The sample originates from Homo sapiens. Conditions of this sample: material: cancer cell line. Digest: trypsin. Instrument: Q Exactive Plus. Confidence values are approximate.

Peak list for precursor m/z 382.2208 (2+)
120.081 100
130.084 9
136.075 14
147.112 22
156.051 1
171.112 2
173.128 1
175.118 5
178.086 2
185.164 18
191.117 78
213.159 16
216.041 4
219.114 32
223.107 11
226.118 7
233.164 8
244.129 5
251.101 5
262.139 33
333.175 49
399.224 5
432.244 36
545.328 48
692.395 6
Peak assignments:
  147.112 y1+ +K
  262.139 y2+ +D
  333.175 y3+ +A
  432.244 y4+ +V
  545.328 y5+ +L
  692.395 y6+ +F
  219.114 b2+ +AF
  130.084 y1-NH3+
  244.129 y2-H2O+
  191.117 a2+
  171.112 int(VA)
  185.164 int(LV-CO)
  213.159 int(LV)
  399.224 int(LVAD)
  120.081 imm. F
Best hit: AFLVADK
Probability: 99%
Mods: none | Formula: C36H58N8O10 | Mass error: -0.7 ppm | Intensity explained: 89% | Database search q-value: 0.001 | Protein: Endoplasmin (HSP90B1, P14625) | Location: 202-208 | Cleavage: one end was not made by the enzyme | Residues the ladder does not order: none